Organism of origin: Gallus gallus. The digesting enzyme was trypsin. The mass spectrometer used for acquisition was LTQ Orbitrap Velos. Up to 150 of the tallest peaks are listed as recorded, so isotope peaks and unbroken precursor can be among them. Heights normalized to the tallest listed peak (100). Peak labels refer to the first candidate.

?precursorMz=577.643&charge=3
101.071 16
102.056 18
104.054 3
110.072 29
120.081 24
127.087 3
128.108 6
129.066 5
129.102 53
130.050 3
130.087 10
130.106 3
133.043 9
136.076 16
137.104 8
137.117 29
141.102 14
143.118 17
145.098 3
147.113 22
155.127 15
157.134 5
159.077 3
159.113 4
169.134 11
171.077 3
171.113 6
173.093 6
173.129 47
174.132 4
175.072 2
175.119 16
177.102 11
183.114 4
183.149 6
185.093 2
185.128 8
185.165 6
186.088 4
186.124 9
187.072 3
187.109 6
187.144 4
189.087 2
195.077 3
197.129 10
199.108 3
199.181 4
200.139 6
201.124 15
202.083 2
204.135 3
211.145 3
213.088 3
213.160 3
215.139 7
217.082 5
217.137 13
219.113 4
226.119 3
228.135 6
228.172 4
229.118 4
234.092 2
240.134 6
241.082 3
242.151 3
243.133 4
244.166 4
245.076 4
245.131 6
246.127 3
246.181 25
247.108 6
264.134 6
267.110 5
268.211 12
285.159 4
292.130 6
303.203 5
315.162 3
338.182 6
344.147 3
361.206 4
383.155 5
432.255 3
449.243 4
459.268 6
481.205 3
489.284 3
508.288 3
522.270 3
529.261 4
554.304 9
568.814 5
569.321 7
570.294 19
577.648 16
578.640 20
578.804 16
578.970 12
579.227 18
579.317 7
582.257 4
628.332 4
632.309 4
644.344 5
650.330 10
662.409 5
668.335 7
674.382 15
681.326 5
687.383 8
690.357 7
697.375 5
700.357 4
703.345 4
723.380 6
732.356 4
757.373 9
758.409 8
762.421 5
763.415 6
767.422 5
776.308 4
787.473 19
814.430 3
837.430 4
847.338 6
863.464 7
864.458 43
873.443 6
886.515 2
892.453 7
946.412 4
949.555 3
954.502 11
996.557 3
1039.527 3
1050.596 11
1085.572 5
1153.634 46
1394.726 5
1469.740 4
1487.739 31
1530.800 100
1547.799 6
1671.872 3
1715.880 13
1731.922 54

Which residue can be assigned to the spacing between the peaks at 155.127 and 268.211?
The separation is 113.084, consistent with leucine or isoleucine (L/I) at residue mass 113.084.

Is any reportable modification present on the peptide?
Yes, the peptide carries a heavy SILAC label on K11 and a heavy SILAC label on K15.

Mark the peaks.
y1+ = 155.127; y2+ = 268.211; y5+ = 662.409; y8+ = 949.555; y9+ = 1050.596; y12++ = 697.375; y13+ = 1530.800; b2+ = 201.124; b3+ = 338.182; b5+ = 582.257; b6+ = 681.326; b13++ = 732.356; y1-H2O+ = 137.117; y4-H2O+ = 508.288; b2-H2O+ = 183.114; a2+ = 173.129; precursor+++ = 577.648; internal EDV = 344.147; internal VHED = 481.205; imm. E = 102.056; imm. H = 110.072; a2+ iso1 = 174.132

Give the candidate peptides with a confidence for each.
TVHEDVTSSLK(+8)EEIK(+8)
Confidence: confident

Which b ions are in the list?
b2, b3, b5, b6 and b13.

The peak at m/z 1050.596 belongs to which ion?
At m/z 1050.596: y9+, corresponding to the last 9 residues (TSSLKEEIK), charge 1+.